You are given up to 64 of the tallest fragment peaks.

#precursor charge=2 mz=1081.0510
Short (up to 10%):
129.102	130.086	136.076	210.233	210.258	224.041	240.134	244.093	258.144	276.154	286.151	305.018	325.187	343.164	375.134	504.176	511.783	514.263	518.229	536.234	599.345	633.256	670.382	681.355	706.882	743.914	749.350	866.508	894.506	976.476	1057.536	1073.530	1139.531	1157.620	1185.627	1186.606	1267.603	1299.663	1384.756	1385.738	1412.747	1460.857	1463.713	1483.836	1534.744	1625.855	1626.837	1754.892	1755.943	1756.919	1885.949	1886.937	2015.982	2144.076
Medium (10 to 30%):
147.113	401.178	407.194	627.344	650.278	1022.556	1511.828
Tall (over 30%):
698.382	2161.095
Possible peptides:
* REDLIAPVQYNLVNEMEK | 0.99
Modified residues: none
Theoretical neutral mass: 2160.0885 Da
Precursor mass error: -0.5 ppm
Bonds covered: 15 of 17
Protein match: Uncharacterized acyl--CoA ligase YtcI (ytcI, C0SPB0)
Species: Bacillus subtilis
Order not shown by the fragments: R1-E2, P7-V8
Peak identities: 2161.095 -> p, 698.382 -> b6, 1511.828 -> b13, 650.278 -> y5, 627.344 -> b5, 401.178 -> b3, 1022.556 -> b9, 407.194 -> y3, 147.113 -> y1, 1463.713 -> y12, 894.506 -> b8, 1412.747 -> b12, 276.154 -> y2, 1299.663 -> b11, 258.144 -> y2-H2O, 130.086 -> y1-NH3, 129.102 -> y1-H2O, 244.093 -> internal NE, 1754.892 -> b15, 749.350 -> y6, 536.234 -> y4, 706.882 -> b12^2, 325.187 -> internal PVQ, 1267.603 -> y10, 514.263 -> b4, 1534.744 -> y13, 599.345 -> a5, 518.229 -> y4-H2O, 1625.855 -> b14, 375.134 -> internal NEM, 866.508 -> a8, 670.382 -> a6, 1384.756 -> a12, 1185.627 -> b10, 136.076 -> imm Y, 681.355 -> b6-NH3, 504.176 -> internal NEME, 1886.937 -> b16 M+1, 976.476 -> y8, 1139.531 -> y9, 286.151 -> b2, 633.256 -> y5-NH3, 1885.949 -> b16, 511.783 -> b9^2

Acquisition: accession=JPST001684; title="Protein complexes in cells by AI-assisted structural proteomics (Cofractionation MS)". The origin of the sample is Bacillus subtilis subsp. subtilis str. 168. The sample: strain: 168. Protein digestion was performed with trypsin. These spectra were measured on Q Exactive.